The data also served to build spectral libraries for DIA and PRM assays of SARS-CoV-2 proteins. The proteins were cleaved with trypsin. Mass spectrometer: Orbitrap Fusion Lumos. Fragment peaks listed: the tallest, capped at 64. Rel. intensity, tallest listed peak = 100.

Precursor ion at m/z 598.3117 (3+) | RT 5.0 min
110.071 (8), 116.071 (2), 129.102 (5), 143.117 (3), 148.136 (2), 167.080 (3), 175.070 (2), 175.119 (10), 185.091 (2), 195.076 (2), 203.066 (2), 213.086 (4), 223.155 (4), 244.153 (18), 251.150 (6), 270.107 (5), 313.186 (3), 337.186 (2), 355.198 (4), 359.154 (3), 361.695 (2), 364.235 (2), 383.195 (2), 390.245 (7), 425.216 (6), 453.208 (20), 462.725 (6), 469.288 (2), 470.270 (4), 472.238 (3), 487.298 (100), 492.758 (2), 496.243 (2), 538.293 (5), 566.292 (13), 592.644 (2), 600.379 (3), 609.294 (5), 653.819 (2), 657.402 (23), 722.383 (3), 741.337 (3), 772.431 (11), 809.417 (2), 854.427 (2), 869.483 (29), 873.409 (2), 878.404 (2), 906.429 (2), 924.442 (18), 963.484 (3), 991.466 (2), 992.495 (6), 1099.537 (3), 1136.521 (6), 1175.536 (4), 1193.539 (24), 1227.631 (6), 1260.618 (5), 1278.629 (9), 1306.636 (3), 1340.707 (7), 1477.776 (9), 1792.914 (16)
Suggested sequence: SDLHIKDDPDGIPSKR
Conf.: confident
PTMs: none
Molecular formula: C76H125N23O27
Error: +1.0 ppm
Share of listed intensity explained: 88%
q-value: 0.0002
Order not fixed by the main ion series: S1-D2, S14-K15
Peaks accounted for:
175.119,y1+ +R
390.245,y3+ +SK
487.298,y4+ +P
244.153,y4++
600.379,y5+ +I
657.402,y6+ +G
772.431,y7+ +D
869.483,y8+ +P
492.758,y9++ +D
1099.537,y10+ +D
1227.631,y11+ +K
1340.707,y12+ +I
1477.776,y13+ +H
203.066,b2+ +SD
453.208,b4+ +LH
566.292,b5+ +I
809.417,b7+ +KD
924.442,b8+ +D
462.725,b8++
1136.521,b10+ +PD
1193.539,b11+ +G
1306.636,b12+ +I
653.819,b12++
469.288,y4-H2O+
470.270,y4-NH3+
906.429,b8-H2O+
1175.536,b11-H2O+
175.070,a2+
425.216,a4+
1278.629,a12+
1792.914,precursor+
167.080,internal PS-H2O
185.091,internal PS
213.086,internal DP
223.155,internal LH-CO
251.150,internal LH
270.107,internal PDG
313.186,internal PSK
355.198,internal GIPS
359.154,internal KDD
364.235,internal LHI
383.195,internal PDGI
472.238,internal IKDD
110.071,immonium H